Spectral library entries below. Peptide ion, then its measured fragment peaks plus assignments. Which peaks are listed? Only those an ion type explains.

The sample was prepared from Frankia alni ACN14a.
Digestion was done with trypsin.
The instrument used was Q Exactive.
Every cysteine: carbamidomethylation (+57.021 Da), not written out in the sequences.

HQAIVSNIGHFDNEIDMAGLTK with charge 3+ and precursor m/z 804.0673
185.13 13 internal AI
248.12 17 b2-H2O
248.16 51 y2
249.10 59 b2-NH3
266.12 100 b2
313.19 16 internal QAI
319.15 21 b3-H2O
337.16 24 b3
418.27 35 y4
450.25 27 b4
489.30 20 y5
529.28 31 b10++
549.32 14 b5
620.34 36 y6
735.37 26 y7
745.85 17 y13++
750.39 20 b7
774.36 16 y14++
781.87 19 b14++
798.40 17 precursor-NH3+++
848.46 17 y8
863.48 14 b8
895.93 29 b16++
896.43 40 b16++ 13C
920.50 41 b9
931.44 18 y17++
980.98 16 y18++
1025.48 16 b19++
1037.52 15 y19++
1073.04 40 y20++
1091.54 23 y10
1128.54 16 y21-NH3++
1137.07 15 y21++
1206.57 37 y11
1353.63 46 y12
1547.72 27 y14
Assignment confidence: firm